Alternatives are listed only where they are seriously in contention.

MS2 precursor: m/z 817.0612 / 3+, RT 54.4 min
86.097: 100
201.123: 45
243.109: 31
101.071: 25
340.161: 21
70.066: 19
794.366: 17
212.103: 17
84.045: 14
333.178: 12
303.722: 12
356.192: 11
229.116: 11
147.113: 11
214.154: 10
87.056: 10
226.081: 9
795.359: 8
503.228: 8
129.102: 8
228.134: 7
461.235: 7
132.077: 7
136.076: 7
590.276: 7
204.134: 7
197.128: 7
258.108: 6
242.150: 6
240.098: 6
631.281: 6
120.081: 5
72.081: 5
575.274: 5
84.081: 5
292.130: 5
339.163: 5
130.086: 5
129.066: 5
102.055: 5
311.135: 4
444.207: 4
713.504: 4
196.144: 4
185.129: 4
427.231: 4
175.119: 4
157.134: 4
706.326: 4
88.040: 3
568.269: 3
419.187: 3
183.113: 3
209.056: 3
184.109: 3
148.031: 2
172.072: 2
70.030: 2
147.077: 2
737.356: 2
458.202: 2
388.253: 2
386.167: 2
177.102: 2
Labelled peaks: y(1) +K = 147.113; y(3) +GE = 333.178; y(4) +Q = 461.235; y(5) +E = 590.276; y(6) +F = 737.356; y(7) +G = 794.366; y(10)^2+ +NQI = 575.274; b(2) +DL = 229.116; b(5) +PNQ = 568.269; y(1)-18 = 129.102; y(1)-17 = 130.086; y(4)-17 = 444.207; a(1) = 88.040; a(2) = 201.123; int(AL-28) = 157.134; int(PN-28) = 184.109; int(AL) = 185.129; int(PN) = 212.103; int(QI-28) = 214.154; int(LN) = 228.134; int(QE-18) = 240.098; int(QI) = 242.150; int(NQ) = 243.109; int(QE) = 258.108; int(QY) = 292.130; int(PNQ) = 340.161; int(LNQ) = 356.192; int(QEQ) = 386.167; int(QALN) = 427.231; int(PNQYQ) = 631.281; imm. P = 70.066; imm. E-18 = 84.045; imm. K-17 = 84.081; imm. L/I = 86.097; imm. N = 87.056; imm. Q = 101.071; imm. E = 102.055; imm. F = 120.081; imm. Y = 136.076
Top hit: DLPNQYQEQALNQIGFEQGEK
How sure: probable, 90%
Alternatives: none
Calculated monoisotopic mass: 2448.1557 Da
Precursor error: +2.5 ppm
Intensity explained: 80%
Bonds covered: 9 of 20
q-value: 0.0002
Precursor neutral mass: 2448.162 Da

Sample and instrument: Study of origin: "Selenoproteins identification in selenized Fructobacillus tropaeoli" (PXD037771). organism=Fructobacillus tropaeoli. Experimental condition: strain: CRL 2034; material: cell-free extract; medium: MRSf; time: 24 h growth; extract: size-exclusion chromatography selenium peak fraction, trypsin digest. Proteins were cut into peptides with trypsin. Spectra were recorded on Q Exactive HF using HCD fragmentation.